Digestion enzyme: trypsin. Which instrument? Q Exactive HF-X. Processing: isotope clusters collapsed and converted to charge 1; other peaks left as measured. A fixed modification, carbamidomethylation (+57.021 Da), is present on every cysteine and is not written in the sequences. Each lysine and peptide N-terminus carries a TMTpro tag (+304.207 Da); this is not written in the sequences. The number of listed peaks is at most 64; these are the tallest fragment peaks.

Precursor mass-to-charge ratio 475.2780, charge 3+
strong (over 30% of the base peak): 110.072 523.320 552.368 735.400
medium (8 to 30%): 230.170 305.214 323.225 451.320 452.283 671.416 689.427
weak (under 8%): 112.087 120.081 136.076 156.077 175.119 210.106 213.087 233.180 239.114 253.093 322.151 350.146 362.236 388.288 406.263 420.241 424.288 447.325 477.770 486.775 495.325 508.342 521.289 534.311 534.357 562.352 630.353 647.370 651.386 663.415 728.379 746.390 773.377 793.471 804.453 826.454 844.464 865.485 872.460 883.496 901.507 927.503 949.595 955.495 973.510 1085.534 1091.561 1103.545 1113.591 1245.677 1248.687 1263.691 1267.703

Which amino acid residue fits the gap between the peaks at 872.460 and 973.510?
They sit 101.050 apart, and that matches threonine (T) (residue mass 101.048).

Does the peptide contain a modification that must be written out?
Yes. Present: deamidation on N4.

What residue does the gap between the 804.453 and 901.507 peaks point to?
Gap of 97.054 observed, consistent with residue mass 97.053 for proline (P).

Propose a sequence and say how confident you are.
FAPN[Deamidated]HTK
Assignment confidence: 0.99
Alternative assignments: n/a

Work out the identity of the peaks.
110.07 H immonium; 120.08 F immonium; 213.09 internal-PN[Deamidated]; 239.11 internal-HT; 253.09 internal-N[Deamidated]H; 305.21 tag ion; 350.15 internal-PN[Deamidated]H; 424.29 a1; 451.32 y1; 452.28 b1; 477.77 y6-H2O^2; 486.78 y6^2; 495.33 a2; 523.32 b2; 534.36 y2-H2O; 552.37 y2; 671.42 y3-H2O; 689.43 y3; 735.40 b4; 804.45 y4; 844.46 a5; 872.46 b5; 883.50 y5-H2O; 901.51 y5; 955.50 b6-H2O; 973.51 b6

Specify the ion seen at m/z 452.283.
The peak at m/z 452.283 comes from b1, that is, the first residue (F), charge 1+.